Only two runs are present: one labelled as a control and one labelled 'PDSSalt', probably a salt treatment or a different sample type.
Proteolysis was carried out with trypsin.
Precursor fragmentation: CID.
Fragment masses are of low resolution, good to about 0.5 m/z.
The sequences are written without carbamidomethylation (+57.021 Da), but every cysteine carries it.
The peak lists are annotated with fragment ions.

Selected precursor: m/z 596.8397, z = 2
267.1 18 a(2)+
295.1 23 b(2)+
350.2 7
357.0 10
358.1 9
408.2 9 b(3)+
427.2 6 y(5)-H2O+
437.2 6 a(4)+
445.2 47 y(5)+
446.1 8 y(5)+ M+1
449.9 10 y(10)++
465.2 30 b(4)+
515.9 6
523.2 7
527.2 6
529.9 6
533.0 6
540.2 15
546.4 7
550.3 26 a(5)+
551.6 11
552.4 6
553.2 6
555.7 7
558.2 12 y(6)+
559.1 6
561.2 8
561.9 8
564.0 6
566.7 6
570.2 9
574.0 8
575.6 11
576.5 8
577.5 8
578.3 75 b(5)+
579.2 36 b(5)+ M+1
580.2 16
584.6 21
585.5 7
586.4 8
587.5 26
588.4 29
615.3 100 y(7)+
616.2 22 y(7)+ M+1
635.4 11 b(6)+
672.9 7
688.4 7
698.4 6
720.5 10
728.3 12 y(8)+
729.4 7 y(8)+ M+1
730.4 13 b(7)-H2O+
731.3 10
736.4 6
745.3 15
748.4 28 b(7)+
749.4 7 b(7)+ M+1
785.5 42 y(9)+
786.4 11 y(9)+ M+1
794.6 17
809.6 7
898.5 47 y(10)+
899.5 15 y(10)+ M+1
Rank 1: FFLGIGLPGSGK (prob. 99%)
Modifications: none
Chemical formula: C58H89N13O14
Monoisotopic mass: 1191.6652 Da
Share of listed intensity explained: 62%
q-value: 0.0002
Stretches of unproven order: P8-K12